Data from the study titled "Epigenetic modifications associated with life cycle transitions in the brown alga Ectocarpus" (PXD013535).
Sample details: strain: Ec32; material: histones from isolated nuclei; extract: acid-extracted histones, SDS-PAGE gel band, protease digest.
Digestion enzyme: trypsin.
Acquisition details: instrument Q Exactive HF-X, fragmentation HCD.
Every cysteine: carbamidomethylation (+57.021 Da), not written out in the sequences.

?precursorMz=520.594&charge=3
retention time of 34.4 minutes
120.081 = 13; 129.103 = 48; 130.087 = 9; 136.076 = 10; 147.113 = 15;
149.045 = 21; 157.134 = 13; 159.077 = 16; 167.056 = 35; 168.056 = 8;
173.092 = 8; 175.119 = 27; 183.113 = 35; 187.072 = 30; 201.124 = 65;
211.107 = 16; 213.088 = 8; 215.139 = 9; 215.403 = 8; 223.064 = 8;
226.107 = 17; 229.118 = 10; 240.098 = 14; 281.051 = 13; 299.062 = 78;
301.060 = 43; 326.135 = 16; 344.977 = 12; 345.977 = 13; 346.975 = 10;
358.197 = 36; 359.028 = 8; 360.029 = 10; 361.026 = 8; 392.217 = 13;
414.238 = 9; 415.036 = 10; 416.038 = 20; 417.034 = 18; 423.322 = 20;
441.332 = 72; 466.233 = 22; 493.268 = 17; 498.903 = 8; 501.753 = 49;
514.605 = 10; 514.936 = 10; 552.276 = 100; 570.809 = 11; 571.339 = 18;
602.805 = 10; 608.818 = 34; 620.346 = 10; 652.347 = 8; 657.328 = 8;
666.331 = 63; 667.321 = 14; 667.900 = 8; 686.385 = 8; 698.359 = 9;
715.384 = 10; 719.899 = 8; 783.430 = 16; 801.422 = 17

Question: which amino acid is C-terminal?
Arginine, R.

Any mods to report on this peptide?
Nope.

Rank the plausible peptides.
EVDLTASEPEASRR
P(correct): 0.99

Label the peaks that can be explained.
175.119 y1; 201.124 a2; 211.107 b2-H2O; 229.118 b2; 326.135 b3-H2O; 358.197 y6++; 466.233 y8++; 501.753 y9++; 552.276 y10++; 608.818 y11++; 657.328 y12-H2O++; 666.331 y12++; 698.359 y6-NH3; 715.384 y6

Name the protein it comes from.
DUSP domain-containing protein (Esi_0207_0016, D7FQQ4), residues 207 to 220.

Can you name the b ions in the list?
b2.

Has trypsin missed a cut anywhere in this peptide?
1 missed, following R13.